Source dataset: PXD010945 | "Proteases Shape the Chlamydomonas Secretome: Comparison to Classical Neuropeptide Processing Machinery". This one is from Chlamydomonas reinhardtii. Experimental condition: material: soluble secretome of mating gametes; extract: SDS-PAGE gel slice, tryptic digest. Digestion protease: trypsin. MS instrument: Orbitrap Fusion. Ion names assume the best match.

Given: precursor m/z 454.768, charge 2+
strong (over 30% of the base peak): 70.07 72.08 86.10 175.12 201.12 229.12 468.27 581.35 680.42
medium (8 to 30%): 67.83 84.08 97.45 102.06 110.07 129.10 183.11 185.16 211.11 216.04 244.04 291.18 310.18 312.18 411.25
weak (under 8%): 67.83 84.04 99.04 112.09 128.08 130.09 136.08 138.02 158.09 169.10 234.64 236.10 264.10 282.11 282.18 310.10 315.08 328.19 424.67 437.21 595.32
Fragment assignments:
ion	m/z
y1 +R	175.12
y2 +H	312.18
y3 +V	411.25
y4 +G	468.27
y4 2+	234.64
y5 +L	581.35
y5 2+	291.18
y6 +V	680.42
b2 +EV	229.12
b3 +V	328.19
y1-NH3	158.09
b2-H2O	211.11
b3-H2O	310.18
a1	102.06
a2	201.12
imm. V	72.08
imm. E-H2O	84.04
imm. L/I	86.10
imm. H	110.07
imm. R-NH3	112.09
Possible identities:
  EVVLGVHR - secure
Modified residues: none | Calculated mass: 907.5240 Da | Explained intensity: 72% | Bond coverage: 6 of 7 | Residues whose order the peaks leave open: E1-V2